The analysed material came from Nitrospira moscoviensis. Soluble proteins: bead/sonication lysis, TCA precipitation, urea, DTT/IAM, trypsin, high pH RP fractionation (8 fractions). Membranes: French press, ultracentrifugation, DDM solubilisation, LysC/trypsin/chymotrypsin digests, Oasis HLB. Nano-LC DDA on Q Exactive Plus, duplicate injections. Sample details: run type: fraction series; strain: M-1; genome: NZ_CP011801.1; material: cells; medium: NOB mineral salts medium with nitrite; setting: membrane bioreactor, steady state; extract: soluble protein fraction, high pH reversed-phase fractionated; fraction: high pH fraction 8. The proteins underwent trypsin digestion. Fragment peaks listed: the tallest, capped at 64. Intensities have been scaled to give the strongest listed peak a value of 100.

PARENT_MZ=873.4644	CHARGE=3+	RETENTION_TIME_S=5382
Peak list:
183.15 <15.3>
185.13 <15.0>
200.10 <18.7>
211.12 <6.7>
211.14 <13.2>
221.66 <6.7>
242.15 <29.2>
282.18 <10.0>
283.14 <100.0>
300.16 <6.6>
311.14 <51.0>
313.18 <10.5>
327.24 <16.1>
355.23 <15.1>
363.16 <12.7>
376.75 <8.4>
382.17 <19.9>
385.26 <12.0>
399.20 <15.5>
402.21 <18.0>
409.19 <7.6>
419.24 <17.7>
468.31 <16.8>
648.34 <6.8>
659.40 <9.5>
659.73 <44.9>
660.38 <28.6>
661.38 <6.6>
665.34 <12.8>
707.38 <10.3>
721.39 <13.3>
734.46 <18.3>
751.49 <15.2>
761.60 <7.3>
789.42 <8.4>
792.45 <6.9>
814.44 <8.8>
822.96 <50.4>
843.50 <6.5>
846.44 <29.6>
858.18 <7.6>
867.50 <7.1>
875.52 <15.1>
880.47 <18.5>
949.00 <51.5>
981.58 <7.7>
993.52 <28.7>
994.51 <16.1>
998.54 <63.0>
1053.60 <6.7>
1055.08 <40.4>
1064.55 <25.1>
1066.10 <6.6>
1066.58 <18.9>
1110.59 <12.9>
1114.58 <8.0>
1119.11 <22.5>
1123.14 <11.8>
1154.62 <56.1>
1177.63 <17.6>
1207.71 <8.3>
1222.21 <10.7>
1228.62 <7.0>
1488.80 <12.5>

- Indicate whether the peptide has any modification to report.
  No, none.

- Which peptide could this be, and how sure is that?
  {"FYAQLVHDRPTILAFGEQLPFR": "confident"}

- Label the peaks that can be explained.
  283.14 → a2
998.54 → y17++
1154.62 → y20++
949.00 → y16++
311.14 → b2
822.96 → y14++
1055.08 → y18++
846.44 → y7
242.15 → QL internal
993.52 → y8
660.38 → y5
1064.55 → y9
1119.11 → y19++
382.17 → b3
200.10 → AQ internal
880.47 → y15++
402.21 → y3-NH3
419.24 → y3
1177.63 → y10
183.15 → LP-CO internal
185.13 → LA internal
721.39 → b12++
211.14 → LP internal
1110.59 → y19-NH3++
363.16 → YAQ internal
1488.80 → y13
313.18 → AQL internal
789.42 → y6
409.19 → HDR internal

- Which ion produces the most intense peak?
  Peak m/z 283.14 -> a2: the first 2 residues (FY), charge 1+, minus CO.